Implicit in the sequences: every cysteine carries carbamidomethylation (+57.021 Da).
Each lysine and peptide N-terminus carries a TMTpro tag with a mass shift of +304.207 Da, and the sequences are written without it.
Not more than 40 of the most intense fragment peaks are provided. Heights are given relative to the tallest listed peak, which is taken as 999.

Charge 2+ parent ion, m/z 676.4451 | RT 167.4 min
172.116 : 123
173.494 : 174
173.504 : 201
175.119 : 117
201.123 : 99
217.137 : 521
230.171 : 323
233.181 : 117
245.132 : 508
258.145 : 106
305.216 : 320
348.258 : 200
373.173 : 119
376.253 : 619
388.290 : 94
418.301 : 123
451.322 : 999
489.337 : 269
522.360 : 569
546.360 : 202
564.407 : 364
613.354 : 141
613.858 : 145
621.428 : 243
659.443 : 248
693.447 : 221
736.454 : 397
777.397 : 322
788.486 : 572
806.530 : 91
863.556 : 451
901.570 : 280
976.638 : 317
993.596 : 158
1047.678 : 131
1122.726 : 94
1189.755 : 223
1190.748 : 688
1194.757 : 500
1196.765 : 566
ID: AIGLEIK, 99%
Modified residues: only the fixed ones; Molecular formula: C50[13C]14H112N10[15N]4O16; Share of listed intensity explained: 43%; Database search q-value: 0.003; From protein: DNA (cytosine-5)-methyltransferase 1 (Dnmt1, P13864)
Fragment ions:
tag ion 305.216
a1 348.258
b1 376.253
y1 451.322
b2 489.337
b3 546.360
y2 564.407
b4 659.443
y3 693.447
b5 788.486
y4 806.530
y5 863.556
b6 901.570
y6 976.638

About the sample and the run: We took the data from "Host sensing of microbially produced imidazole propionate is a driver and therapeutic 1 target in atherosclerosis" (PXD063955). Organism of origin: Mus musculus. The peptides result from digestion with trypsin. MS2 spectra: HCD, acquired on Orbitrap Fusion.